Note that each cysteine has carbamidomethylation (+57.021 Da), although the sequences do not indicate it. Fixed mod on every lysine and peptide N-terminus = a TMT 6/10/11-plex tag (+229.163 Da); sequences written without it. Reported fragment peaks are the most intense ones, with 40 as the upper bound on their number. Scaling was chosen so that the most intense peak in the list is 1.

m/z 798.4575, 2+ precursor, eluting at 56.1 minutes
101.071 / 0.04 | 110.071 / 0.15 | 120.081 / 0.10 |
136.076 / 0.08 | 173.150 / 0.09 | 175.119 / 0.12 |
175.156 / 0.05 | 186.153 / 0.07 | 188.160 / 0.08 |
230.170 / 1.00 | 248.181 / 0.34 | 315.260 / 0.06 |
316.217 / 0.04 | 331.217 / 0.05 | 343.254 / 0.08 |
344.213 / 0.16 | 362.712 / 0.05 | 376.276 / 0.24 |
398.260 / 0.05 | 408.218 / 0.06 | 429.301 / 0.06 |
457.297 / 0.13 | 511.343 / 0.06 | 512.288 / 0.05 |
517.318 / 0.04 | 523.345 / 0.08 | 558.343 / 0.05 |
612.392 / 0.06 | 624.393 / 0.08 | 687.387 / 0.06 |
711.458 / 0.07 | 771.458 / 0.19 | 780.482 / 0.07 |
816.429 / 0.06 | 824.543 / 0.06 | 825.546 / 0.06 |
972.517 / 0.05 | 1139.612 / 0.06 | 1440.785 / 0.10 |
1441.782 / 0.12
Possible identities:
1. NITEEGVTFK - 99%
Monoisotopic mass: 1594.8972 Da
Precursor mass error: +2.0 ppm
Matched intensity: 51%
Bond coverage: 8 of 9
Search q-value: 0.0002
Precursor neutral mass: 1594.900 Da
Fragment matches:
F immonium 120.081
whole tag 230.170
a1 316.217
b1 344.213
y1 376.276
a2 429.301
b2 457.297
y2 523.345
b3 558.343
y3 624.393
b4 687.387
y5 780.482
b5 816.429
b7 972.517
y8 1139.612

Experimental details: The peptides come from proteins digested with trypsin. Mass spectrometer: Q Exactive. Fragmentation method: HCD.